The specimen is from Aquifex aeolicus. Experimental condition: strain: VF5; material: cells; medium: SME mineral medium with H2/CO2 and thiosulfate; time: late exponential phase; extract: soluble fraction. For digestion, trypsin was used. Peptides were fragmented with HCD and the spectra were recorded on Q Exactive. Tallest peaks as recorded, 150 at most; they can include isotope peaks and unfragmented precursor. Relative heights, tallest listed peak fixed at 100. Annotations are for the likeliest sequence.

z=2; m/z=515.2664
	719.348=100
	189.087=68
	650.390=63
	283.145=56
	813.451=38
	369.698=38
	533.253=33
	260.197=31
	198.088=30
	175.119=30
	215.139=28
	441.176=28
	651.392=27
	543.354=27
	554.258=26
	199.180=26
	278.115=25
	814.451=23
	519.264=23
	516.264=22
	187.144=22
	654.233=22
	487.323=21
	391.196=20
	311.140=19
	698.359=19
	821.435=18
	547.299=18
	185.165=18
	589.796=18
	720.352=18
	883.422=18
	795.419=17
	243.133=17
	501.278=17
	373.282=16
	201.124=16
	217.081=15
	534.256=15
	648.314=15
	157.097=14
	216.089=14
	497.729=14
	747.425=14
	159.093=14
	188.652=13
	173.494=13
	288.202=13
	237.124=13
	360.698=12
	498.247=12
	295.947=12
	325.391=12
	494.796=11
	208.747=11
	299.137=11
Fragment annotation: 260.197 is y2+ +IK; 373.282 is y3+ +I; 487.323 is y4+ +N; 650.390 is y5+ +Y; 813.451 is y6+ +Y; 217.081 is b2+ +DT; 883.422 is b7+; 189.087 is a2+; 391.196 is internal YNI; 441.176 is internal YYN; 554.258 is internal YYNI; 651.392 is y5+ M+1; 814.451 is y6+ M+1
Possible sequences: {"DTYYNIIK": "almost certain, 99%"}
Modified residues: none
Precursor error: +0.4 ppm
Explained intensity: 30%
Cleavages seen: 6 of 7
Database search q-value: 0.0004
Source protein: Cyclic dehypoxanthine futalosine synthase (mqnC, O66979)
Organism: Aquifex aeolicus